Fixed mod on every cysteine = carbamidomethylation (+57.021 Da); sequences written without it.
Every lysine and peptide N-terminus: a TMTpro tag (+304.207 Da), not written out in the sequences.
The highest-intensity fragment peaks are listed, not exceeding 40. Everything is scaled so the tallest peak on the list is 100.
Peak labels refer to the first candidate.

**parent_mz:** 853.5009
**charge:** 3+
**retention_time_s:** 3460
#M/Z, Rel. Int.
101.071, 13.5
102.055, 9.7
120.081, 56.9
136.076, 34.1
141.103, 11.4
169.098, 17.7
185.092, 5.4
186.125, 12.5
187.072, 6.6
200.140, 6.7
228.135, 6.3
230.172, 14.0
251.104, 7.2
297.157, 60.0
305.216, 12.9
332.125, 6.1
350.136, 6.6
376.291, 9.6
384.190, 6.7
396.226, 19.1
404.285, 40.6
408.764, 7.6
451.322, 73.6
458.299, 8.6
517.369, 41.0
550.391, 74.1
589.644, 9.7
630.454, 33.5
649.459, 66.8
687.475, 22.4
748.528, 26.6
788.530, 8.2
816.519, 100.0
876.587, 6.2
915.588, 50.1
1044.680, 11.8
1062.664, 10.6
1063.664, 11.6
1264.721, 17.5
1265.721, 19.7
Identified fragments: 101.071 imm Q | 102.055 imm E | 120.081 imm F | 136.076 imm Y | 141.103 PA-CO internal | 169.098 PA internal | 185.092 SP internal | 187.072 GE internal | 200.140 QV-CO internal | 228.135 QV internal | 251.104 YS internal | 297.157 PAQ internal | 305.216 tag ion | 332.125 FSD-H2O internal | 350.136 FSD internal | 376.291 a1 | 384.190 SPAQ internal | 396.226 PAQV internal | 404.285 b1 | 451.322 y1 | 517.369 b2 | 550.391 y2 | 630.454 b3 | 649.459 y3 | 687.475 b4 | 748.528 y4 | 816.519 b5 | 876.587 y5 | 915.588 b6 | 1044.680 y7 | 1062.664 b7 | 1063.664 b7 iso1 | 1264.721 b9 | 1265.721 b9 iso1
Ranking:
1. VILGEVFSDYSPAQVVVK (very strong, 99%)
PTMs: only the fixed ones
Elemental formula: C107[13C]14H194N22[15N]4O33
Calculated mass: 2557.4653 Da
Explained intensity: 94%
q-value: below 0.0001
Species: Mus musculus
Precursor neutral mass: 2557.481 Da

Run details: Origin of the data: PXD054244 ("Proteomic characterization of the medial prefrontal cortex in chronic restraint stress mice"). The sample is from Mus musculus. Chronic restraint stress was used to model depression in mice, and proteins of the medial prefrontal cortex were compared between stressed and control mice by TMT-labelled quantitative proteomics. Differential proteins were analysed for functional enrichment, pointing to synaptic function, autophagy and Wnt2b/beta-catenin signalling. Sample details: material: medial prefrontal cortex. The enzyme used for digestion was trypsin. The instrument used was Orbitrap Fusion Lumos.